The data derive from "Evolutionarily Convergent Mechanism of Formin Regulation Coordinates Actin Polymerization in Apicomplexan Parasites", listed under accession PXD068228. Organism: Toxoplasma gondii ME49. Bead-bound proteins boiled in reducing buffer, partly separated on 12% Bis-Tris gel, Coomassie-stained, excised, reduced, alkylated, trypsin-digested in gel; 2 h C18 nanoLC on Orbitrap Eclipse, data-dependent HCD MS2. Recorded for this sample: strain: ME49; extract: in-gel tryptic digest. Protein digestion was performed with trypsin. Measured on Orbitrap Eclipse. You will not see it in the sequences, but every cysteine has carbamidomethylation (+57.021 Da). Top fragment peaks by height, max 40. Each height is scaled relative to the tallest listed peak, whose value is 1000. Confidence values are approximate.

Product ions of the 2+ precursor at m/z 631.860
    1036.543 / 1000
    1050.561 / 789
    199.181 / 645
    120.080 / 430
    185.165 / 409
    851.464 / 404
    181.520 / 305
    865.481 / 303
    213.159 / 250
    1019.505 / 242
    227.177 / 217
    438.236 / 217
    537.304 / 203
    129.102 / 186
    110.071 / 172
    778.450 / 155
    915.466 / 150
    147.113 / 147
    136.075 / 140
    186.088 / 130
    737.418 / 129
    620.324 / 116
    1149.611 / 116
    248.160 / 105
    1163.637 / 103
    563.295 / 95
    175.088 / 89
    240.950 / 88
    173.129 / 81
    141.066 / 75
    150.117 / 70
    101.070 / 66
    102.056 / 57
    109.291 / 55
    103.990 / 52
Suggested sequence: LLGQNTLQFTK (prob. 99%)
Calculated monoisotopic mass: 1261.7030 Da
Cleavages seen: 6 of 10
Source protein: Ribosomal protein S18, putative (TGME49_222990, S8F879)
Position in protein: 405-415
Taxon: Toxoplasma gondii
Fragment ions: y1 147.11; y2 248.16; y6 737.42; y7 851.46; y9 1036.54; y10 1149.61; b2 227.18; y1-H2O 129.10; y9-NH3 1019.51; a2 199.18; internal-GQ 186.09; imm Q 101.07; imm F 120.08